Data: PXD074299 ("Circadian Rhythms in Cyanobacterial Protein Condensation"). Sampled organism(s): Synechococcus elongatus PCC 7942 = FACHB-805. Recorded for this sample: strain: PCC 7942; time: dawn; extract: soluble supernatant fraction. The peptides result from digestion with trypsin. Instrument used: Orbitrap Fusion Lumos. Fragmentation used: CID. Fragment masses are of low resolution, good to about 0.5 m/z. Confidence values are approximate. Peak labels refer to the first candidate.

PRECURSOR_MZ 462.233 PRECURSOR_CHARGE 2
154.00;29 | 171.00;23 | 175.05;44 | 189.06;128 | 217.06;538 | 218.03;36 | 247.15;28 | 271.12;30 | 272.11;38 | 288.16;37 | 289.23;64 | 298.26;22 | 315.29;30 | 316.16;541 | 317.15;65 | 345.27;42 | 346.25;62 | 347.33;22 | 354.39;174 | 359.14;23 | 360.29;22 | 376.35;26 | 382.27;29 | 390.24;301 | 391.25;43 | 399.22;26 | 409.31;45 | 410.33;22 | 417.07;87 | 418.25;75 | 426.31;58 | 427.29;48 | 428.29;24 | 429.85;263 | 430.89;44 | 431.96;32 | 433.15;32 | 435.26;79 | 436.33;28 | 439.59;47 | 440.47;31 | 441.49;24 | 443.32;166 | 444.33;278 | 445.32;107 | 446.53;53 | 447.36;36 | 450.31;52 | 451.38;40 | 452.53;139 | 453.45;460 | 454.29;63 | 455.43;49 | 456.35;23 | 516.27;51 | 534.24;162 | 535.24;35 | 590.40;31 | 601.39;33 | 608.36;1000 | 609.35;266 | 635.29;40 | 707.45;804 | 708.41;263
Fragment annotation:
175.05: y1
189.06: a2
217.06: b2
288.16: a3
289.23: y2
298.26: b3-H2O
316.16: b3
354.39: y6++
390.24: y3
391.25: y3 M+1
443.32: y4-H2O
444.33: y4-NH3
445.32: y4-NH3 M+1
453.45: parent-H2O++
516.27: b5-H2O
534.24: b5
535.24: b5 M+1
590.40: y5-H2O
608.36: y5
609.35: y5 M+1
635.29: b6
707.45: y6
708.41: y6 M+1
Peptide call: SEVFATNR
Confidence in the match: 99%
Other possibilities: -
Molecular formula: C39H62N12O14 | Calculated monoisotopic mass: 922.4508 Da | Backbone bonds with an ion: 5 of 7 | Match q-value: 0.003 | Taxon: Synechococcus sp. | Order not shown by the fragments: S1-E2, F4-A5